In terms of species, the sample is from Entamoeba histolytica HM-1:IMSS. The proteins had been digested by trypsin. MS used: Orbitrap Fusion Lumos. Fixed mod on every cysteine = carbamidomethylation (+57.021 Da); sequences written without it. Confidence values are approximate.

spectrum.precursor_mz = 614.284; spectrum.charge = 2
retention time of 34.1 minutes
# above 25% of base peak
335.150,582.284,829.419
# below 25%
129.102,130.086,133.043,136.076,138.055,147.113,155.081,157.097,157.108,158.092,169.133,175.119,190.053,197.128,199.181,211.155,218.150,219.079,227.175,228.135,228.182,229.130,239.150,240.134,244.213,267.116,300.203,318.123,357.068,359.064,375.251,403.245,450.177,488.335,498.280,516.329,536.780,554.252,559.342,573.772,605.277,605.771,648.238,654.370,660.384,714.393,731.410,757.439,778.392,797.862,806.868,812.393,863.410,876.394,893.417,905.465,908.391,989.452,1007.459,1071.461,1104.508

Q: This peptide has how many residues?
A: It contains 9 residues.

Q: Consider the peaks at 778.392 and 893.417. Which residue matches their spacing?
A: The separation is 115.025, consistent with aspartate (D) at residue mass 115.027.

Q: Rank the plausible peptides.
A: RVFIM[Oxidation]DDCR - 99%

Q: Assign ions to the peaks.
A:
m/z 133.043: immonium C(cam)
m/z 157.108: y1-H2O
m/z 158.092: y1-NH3
m/z 175.119: y1
m/z 228.182: a2
m/z 239.150: b2-NH3
m/z 318.123: y2-NH3
m/z 335.150: y2
m/z 375.251: a3
m/z 403.245: b3
m/z 450.177: y3
m/z 488.335: a4
m/z 516.329: b4
m/z 582.284: precursor-CH4SO++
m/z 605.277: precursor-H2O++
m/z 605.771: precursor-NH3++
m/z 648.238: y5-CH4SO
m/z 714.393: b6-CH4SO
m/z 778.392: b6
m/z 829.419: b7-CH4SO
m/z 876.394: b7-NH3
m/z 893.417: b7
m/z 908.391: y7-CH4SO
m/z 989.452: b8-CH4SO
m/z 1007.459: y8-CH4SO
m/z 1071.461: y8